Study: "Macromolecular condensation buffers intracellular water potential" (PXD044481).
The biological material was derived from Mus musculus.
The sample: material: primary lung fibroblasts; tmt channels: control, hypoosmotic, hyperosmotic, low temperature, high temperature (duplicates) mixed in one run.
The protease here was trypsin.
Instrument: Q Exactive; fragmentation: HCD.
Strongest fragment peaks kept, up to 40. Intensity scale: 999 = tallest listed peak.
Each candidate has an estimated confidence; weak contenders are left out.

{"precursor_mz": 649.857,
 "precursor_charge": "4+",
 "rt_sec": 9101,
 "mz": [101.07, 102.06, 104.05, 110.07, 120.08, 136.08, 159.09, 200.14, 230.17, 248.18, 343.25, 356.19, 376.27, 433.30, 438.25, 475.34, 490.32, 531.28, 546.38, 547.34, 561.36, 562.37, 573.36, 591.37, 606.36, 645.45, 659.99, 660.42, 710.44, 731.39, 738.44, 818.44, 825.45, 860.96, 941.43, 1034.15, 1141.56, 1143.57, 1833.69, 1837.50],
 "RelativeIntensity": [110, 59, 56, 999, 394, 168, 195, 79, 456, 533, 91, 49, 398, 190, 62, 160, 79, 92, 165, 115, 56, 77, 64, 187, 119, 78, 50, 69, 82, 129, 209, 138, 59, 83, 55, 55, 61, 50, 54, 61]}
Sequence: [TMT6plex]-FGIIC[Carbamidomethyl]MEDLIHEIYTVGK[TMT6plex]
Probability: 55%
Runners-up: [TMT6plex]-ILPNSSDETLMRRM[Oxidation]SSVGK[TMT6plex] at M+1 (confidence 5%)
More than one peptide fits the precursor and some of the fragments.
Observed mass: 2595.399 Da
Fragment annotation, taking the likeliest candidate:
y1: 376.27
y2: 433.30
b3: 547.34
b4: 660.42
imm. E: 102.06
imm. M: 104.05
imm. H: 110.07
imm. F: 120.08
imm. Y: 136.08
whole tag: 230.17